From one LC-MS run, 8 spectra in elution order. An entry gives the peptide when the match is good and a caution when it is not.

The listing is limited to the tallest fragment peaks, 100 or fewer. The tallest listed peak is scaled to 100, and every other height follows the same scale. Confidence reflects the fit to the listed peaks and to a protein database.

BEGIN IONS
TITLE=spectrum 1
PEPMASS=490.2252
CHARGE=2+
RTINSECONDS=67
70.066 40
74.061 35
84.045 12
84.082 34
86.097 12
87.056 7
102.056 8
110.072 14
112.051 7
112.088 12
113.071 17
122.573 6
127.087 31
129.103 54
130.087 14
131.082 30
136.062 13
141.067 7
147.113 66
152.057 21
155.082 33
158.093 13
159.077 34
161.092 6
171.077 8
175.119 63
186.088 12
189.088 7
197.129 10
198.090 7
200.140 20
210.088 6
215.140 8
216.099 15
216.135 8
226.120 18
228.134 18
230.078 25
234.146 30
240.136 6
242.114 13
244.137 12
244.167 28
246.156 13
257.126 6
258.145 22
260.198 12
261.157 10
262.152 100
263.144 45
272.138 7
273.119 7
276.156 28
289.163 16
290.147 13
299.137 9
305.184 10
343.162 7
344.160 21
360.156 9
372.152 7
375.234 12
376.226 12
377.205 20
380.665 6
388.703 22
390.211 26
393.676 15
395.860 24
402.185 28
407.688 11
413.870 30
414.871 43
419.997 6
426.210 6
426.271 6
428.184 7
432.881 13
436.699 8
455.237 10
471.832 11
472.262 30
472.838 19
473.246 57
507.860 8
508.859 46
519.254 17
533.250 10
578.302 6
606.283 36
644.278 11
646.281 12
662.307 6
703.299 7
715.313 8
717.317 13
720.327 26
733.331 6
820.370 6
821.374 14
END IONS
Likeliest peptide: ASTNSETNR, probability 99%
Chemical formula: C36H62N14O18 | Mass error: -0.8 ppm | Explained intensity: 22% | Bonds covered: 7 of 8
What each peak is: 74.061 is imm. T | 84.045 is imm. E-H2O | 87.056 is imm. N | 102.056 is imm. E | 112.088 is imm. R-NH3 | 131.082 is a2 | 141.067 is b2-H2O | 158.093 is y1-NH3 | 159.077 is b2 | 175.119 is y1 | 242.114 is b3-H2O | 272.138 is y2-NH3 | 289.163 is y2 | 390.211 is y3 | 402.185 is y7-H2O++ | 519.254 is y4 | 606.283 is y5 | 703.299 is y6-NH3 | 720.327 is y6 | 821.374 is y7

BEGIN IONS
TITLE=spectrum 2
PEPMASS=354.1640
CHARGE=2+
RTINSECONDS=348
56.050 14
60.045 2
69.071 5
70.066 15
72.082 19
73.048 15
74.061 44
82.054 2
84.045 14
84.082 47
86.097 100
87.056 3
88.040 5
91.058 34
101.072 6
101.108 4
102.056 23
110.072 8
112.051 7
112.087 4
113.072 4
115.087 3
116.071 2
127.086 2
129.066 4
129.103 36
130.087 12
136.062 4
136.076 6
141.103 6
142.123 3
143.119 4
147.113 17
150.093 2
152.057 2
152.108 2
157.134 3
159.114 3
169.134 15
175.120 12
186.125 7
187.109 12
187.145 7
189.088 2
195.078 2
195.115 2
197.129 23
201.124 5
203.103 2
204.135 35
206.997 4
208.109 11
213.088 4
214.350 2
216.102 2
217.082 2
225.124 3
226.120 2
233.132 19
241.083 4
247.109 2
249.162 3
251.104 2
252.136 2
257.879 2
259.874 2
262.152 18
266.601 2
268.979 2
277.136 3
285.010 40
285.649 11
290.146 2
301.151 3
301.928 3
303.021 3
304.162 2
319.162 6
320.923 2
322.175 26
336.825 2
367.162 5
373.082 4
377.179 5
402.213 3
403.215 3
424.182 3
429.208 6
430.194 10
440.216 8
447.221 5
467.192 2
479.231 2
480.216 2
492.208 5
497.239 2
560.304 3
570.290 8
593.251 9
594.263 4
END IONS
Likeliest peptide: TDATDGK, probability 75%
What each peak is: 74.061 is a1 | 84.082 is imm. K-NH3 | 88.040 is imm. D | 101.108 is imm. K | 129.103 is y1-H2O | 130.087 is y1-NH3 | 147.113 is y1 | 186.125 is y2-H2O | 187.109 is y2-NH3 | 189.088 is a2 | 204.135 is y2 | 217.082 is b2 | 301.151 is y3-H2O | 319.162 is y3

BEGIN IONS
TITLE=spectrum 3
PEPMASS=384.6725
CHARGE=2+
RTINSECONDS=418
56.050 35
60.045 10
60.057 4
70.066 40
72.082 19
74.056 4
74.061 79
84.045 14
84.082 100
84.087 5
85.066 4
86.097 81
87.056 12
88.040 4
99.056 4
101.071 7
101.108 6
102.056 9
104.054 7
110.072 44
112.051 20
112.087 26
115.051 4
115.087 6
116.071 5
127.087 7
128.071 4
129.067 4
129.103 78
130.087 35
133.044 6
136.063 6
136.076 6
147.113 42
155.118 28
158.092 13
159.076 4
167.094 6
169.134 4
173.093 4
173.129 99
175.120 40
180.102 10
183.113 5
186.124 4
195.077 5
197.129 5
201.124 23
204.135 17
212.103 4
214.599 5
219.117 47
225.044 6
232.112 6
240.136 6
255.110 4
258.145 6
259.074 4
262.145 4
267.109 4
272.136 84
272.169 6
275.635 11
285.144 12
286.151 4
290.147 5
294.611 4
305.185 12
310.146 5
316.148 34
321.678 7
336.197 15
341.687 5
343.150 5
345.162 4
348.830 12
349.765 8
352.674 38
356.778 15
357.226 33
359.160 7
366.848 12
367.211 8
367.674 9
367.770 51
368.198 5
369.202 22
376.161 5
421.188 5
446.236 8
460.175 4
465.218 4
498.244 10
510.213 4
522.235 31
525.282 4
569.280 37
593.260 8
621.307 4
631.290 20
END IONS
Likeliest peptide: M[+15.9949]VGC[+57.0215]TGK, probability 90%
Chemical formula: C29H53N9O11S2 | Mass error: -0.2 ppm | Explained intensity: 33% | Bonds covered: 6 of 6
What each peak is: 72.082 is imm. V | 74.061 is imm. T | 84.082 is imm. K-NH3 | 101.108 is imm. K | 104.054 is imm. M | 129.103 is y1-H2O | 130.087 is y1-NH3 | 133.044 is imm. C(cam) | 147.113 is y1 | 183.113 is b2-CH4SO | 186.124 is y2-H2O | 204.135 is y2 | 219.117 is a2 | 240.136 is b3-CH4SO | 305.185 is y3 | 352.674 is p-CH4SO++ | 376.161 is p-NH3++ | 465.218 is y4 | 522.235 is y5 | 621.307 is y6

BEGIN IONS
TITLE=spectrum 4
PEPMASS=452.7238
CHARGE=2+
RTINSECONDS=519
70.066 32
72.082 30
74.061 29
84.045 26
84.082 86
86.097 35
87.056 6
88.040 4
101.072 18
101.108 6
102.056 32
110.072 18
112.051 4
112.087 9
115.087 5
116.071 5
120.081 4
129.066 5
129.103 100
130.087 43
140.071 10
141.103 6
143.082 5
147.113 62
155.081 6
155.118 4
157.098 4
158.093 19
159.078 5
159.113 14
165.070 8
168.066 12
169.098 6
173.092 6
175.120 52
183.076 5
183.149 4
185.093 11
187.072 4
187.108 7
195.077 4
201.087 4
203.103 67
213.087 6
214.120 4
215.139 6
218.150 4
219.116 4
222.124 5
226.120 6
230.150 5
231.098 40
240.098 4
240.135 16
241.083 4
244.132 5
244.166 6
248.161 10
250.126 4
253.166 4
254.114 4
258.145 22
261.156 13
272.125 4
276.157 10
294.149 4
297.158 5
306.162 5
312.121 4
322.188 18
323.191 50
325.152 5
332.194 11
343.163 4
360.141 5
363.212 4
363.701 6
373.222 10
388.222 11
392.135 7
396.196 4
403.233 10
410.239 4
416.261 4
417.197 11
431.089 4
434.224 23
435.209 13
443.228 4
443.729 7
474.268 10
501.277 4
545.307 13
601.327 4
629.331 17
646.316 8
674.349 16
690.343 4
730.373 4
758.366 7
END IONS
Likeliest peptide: TEEAAAANK, probability 99%
Chemical formula: C36H61N11O16 | Mass error: +3.6 ppm | Explained intensity: 45% | Bonds covered: 7 of 8
What each peak is: 74.061 is a1 | 84.045 is imm. E-H2O | 84.082 is imm. K-NH3 | 87.056 is imm. N | 101.108 is imm. K | 102.056 is imm. E | 129.103 is y1-H2O | 130.087 is y1-NH3 | 147.113 is y1 | 203.103 is a2 | 213.087 is b2-H2O | 214.120 is AAA internal | 231.098 is b2 | 244.132 is y2-NH3 | 254.114 is EAA-H2O internal | 261.156 is y2 | 272.125 is EAA internal | 332.194 is y3 | 343.163 is EAAA internal | 360.141 is b3 | 403.233 is y4 | 474.268 is y5 | 545.307 is y6 | 674.349 is y7

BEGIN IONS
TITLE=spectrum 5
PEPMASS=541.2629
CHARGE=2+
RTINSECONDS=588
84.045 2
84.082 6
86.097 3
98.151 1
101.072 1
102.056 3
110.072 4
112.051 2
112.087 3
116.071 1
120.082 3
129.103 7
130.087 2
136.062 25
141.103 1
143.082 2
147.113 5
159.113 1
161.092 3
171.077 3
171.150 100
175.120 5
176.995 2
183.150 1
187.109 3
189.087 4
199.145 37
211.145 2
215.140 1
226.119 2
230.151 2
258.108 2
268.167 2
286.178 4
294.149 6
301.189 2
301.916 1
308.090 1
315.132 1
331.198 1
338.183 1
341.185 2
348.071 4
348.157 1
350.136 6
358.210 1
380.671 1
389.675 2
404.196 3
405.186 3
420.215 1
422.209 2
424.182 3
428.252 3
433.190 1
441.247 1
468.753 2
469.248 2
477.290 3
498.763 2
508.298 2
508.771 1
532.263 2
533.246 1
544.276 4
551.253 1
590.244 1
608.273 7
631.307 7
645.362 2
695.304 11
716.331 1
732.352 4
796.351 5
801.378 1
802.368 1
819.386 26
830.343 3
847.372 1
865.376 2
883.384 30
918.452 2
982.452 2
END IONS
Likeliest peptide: VVSTSGEQM[+15.9949]K, probability 99%
Chemical formula: C43H76N12O18S | Mass error: -0.8 ppm | Explained intensity: 74% | Bonds covered: 9 of 9
What each peak is: 84.045 is imm. E-H2O | 84.082 is imm. K-NH3 | 101.072 is imm. Q | 102.056 is imm. E | 129.103 is y1-H2O | 130.087 is y1-NH3 | 147.113 is y1 | 159.113 is VS-CO internal | 161.092 is ST-CO internal | 171.077 is ST-H2O internal | 171.150 is a2 | 187.109 is VS internal | 189.087 is ST internal | 199.145 is b2 | 230.151 is y2-CH4SO | 258.108 is EQ internal | 268.167 is b3-H2O | 286.178 is b3 | 294.149 is y2 | 315.132 is GEQ internal | 348.157 is y6++ | 358.210 is y3-CH4SO | 389.675 is y7-H2O++ | 404.196 is y3-H2O | 405.186 is y3-NH3 | 422.209 is y3 | 433.190 is y8-H2O++ | 532.263 is p-H2O++ | 533.246 is y4-H2O | 544.276 is y5-CH4SO | 551.253 is y4 | 608.273 is y5 | 631.307 is y6-CH4SO | 695.304 is y6 | 732.352 is y7-CH4SO | 796.351 is y7 | 819.386 is y8-CH4SO | 865.376 is y8-H2O | 883.384 is y8 | 918.452 is y9-CH4SO | 982.452 is y9

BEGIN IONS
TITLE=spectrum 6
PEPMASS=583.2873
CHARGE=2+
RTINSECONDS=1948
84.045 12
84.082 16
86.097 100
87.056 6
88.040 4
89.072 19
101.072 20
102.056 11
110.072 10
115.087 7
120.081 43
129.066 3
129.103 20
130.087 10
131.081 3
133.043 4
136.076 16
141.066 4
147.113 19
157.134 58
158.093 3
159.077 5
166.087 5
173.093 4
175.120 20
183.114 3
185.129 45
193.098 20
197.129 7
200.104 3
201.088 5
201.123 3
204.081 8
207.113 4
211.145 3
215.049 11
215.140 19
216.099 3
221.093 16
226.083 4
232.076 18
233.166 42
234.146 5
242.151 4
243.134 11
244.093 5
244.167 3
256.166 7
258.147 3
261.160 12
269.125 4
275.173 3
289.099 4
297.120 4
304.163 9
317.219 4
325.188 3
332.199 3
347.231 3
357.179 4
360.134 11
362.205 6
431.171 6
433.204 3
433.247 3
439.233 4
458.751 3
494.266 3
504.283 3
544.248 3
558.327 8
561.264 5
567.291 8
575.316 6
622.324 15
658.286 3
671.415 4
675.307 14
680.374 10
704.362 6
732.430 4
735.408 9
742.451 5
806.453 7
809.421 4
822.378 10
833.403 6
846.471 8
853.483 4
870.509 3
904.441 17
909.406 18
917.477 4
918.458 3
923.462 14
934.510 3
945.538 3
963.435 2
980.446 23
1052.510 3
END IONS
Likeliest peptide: AC[+57.0215]QALGAM[+15.9949]LSK, probability 95%
Chemical formula: C47H84N14O16S2 | Mass error: -2.6 ppm | Explained intensity: 32% | Bonds covered: 8 of 10
What each peak is: 84.045 is imm. Q-NH3 | 84.082 is imm. K-NH3 | 86.097 is imm. L/I | 101.072 is imm. Q | 129.103 is y1-H2O | 130.087 is y1-NH3 | 133.043 is imm. C(cam) | 147.113 is y1 | 204.081 is a2 | 232.076 is b2 | 234.146 is y2 | 242.151 is ALG internal | 347.231 is y3 | 360.134 is b3 | 431.171 is b4 | 458.751 is y9-H2O++ | 494.266 is y4 | 558.327 is y6-CH4SO | 622.324 is y6 | 671.415 is y7-CH4SO | 735.408 is y7 | 742.451 is y8-CH4SO | 806.453 is y8 | 870.509 is y9-CH4SO | 917.477 is y9-NH3 | 934.510 is y9
Likely also present: FIAEEAAASGAK, 2+, precursor 582.80. Ions: 261.160 is b2 | 275.173 is y3 | 332.199 is b3 | 362.205 is y4 | 504.283 is y6 | 575.316 is y7 | 704.362 is y8 | 833.403 is y9 | 904.441 is y10

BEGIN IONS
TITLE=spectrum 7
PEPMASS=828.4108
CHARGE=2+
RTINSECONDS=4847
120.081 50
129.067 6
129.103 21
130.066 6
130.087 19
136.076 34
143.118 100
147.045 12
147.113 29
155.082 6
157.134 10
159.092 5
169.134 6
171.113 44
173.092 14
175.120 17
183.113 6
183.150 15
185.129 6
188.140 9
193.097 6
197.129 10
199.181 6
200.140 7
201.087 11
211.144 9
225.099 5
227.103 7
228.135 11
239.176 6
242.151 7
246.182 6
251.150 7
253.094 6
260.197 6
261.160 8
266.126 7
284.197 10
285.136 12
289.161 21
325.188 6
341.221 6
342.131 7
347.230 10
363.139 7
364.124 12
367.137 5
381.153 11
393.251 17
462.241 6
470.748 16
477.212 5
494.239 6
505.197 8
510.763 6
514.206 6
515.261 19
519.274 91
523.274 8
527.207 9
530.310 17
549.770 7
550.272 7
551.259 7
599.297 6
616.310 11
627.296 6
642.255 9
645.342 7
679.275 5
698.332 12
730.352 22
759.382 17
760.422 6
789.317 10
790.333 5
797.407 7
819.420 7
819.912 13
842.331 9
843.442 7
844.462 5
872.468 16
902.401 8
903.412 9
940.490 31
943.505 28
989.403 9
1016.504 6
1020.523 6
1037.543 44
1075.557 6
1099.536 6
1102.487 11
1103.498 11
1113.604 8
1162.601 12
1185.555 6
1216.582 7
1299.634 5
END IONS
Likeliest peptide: QDHLSWEWNLSIK, probability 90%
Chemical formula: C76H110N20O22 | Mass error: -2.0 ppm | Explained intensity: 13% | Bonds covered: 6 of 12
What each peak is: 129.103 is y1-H2O | 130.087 is y1-NH3 | 147.113 is y1 | 159.092 is imm. W | 260.197 is y2 | 347.230 is y3 | 363.139 is b3-H2O | 364.124 is b3-NH3 | 381.153 is b3 | 477.212 is b4-NH3 | 494.239 is b4 | 819.420 is p-H2O++ | 819.912 is p-NH3++ | 1075.557 is y8 | 1162.601 is y9

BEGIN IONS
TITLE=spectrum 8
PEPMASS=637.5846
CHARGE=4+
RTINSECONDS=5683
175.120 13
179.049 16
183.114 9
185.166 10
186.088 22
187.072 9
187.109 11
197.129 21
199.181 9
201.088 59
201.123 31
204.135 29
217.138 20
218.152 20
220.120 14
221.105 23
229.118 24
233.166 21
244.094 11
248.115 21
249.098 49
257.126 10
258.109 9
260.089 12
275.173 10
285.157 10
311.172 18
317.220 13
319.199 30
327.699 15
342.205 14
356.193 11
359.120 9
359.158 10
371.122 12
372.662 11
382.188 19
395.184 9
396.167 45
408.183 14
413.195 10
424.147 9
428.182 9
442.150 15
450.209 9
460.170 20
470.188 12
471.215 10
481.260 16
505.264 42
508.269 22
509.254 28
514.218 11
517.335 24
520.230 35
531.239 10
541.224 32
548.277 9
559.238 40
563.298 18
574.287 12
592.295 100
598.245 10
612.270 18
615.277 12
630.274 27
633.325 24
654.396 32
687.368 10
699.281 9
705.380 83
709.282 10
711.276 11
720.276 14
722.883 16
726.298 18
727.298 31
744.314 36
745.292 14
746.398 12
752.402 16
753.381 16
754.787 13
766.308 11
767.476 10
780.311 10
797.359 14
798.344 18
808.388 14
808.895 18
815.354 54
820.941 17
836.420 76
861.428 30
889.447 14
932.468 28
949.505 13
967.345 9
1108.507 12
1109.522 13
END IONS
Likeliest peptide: QHFIPFHPVTAENDFLHSLLGK, probability 90%
Chemical formula: C120H175N31O31 | Mass error: +0.9 ppm | Explained intensity: 26% | Bonds covered: 8 of 21
What each peak is: 187.109 is y2-NH3 | 204.135 is y2 | 248.115 is b2-H2O | 249.098 is b2-NH3 | 317.220 is y3 | 327.699 is y6++ | 359.120 is END internal | 382.188 is PFH internal | 395.184 is b3-H2O | 396.167 is b3-NH3 | 413.195 is b3 | 481.260 is FHPV internal | 508.269 is b4-H2O | 509.254 is b4-NH3 | 517.335 is y5 | 563.298 is y10-H2O++ | 633.325 is p-NH3++++ | 654.396 is y6 | 722.883 is y13++ | 752.402 is b6-H2O | 753.381 is b6-NH3 | 767.476 is y7 | 808.388 is b14-H2O++ | 808.895 is b14-H2O++ 13C | 820.941 is y15++ | 889.447 is b7-H2O
Likely also present: DLLADLIGC[+57.0215]QR, 2+, precursor 637.33. Ions: 175.120 is y1 | 229.118 is b2 | 342.205 is b3 | 520.230 is y4 | 746.398 is y6 | 861.428 is y7 | 932.468 is y8

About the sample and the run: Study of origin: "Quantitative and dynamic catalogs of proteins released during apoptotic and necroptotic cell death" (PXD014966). Sample origin: Homo sapiens. Sample details: time: 1 h; method: label-free. Protease: trypsin. Dissociation method: HCD.